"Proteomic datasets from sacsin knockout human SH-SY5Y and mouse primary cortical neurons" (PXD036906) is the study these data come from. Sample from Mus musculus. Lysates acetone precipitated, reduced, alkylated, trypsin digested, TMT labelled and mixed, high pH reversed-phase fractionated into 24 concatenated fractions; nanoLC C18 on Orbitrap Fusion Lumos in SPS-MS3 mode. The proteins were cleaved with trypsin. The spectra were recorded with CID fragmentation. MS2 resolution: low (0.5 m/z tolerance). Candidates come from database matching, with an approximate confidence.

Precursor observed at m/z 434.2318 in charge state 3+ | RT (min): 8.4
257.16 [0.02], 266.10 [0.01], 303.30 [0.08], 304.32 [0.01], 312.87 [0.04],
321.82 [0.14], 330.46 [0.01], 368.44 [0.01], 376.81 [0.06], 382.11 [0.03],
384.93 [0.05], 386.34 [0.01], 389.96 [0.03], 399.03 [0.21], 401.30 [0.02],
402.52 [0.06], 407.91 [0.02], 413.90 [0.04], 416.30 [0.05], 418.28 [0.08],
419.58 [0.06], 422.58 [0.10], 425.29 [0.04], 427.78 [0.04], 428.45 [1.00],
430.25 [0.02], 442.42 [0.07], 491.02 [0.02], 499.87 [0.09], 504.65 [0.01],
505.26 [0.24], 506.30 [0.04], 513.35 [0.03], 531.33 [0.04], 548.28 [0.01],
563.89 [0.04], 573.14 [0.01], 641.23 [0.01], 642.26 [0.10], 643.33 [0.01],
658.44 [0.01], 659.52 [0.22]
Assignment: [TMT6plex]-TVTQHSN[Deamidated]GAR 98%
Molecular formula: C50[13C]4H90N17[15N]O19 | Error: +0.1 ppm | Share of listed intensity explained: 72% | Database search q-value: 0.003 | Observed mass: 1299.674 Da
Assignments: y6(2+) 321.82, b5(2+) 399.03, y4 418.28, p-H2O(3+) 428.45, b2 430.25, b6(2+) 442.42, b7(2+) 499.87, y5 505.26, y5 isotope 506.30, b3-H2O 513.35, b3 531.33, b9(2+) 563.89, y6 642.26, y6 isotope 643.33, b4 659.52